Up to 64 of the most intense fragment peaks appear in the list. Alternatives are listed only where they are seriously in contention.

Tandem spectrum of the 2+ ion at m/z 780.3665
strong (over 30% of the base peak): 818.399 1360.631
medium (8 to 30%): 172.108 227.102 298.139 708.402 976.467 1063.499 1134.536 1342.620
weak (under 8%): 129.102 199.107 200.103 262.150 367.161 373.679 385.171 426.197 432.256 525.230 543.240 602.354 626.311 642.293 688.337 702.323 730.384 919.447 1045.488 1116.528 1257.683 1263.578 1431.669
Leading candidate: [Carbamidomethyl]-AAPEASGTPSSDAVSR (strong)
Modified residues: carbamidomethylation on the N-terminus; Calculated monoisotopic mass: 1558.7223 Da; Error: -2.5 ppm; Intensity explained: 90%; Precursor neutral mass: 1558.718 Da; Order not shown by the fragments: P9-D12, A13-V14, S15-R16
Fragment matches: a2 (172.108), int. TP (199.107), b2 (200.103), int. PE (227.102), y2 (262.150), int. APE (298.139), int. PEAS (385.171), b4 (426.197), y4 (432.256), int. PEASGT (543.240), y8 (818.399), y9 (919.447), y10 (976.467), y11-18 (1045.488), y11 (1063.499), y12-18 (1116.528), y12 (1134.536), y13 (1263.578), y14-18 (1342.620), y14 (1360.631), y15 (1431.669)

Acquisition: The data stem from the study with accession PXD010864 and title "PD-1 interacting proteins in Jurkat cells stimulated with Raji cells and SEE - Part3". The sample analysed here came from Homo sapiens. Conditions of this sample: strain: Jurkat T cells with Raji B cells; material: cell lysate; extract: Strep-Tactin affinity purification of PD-1 complexes. The protease here was trypsin. Instrument for these spectra: Orbitrap Fusion Lumos. Fragment peaks have been charge-reduced to 1+ wherever their charge could be determined.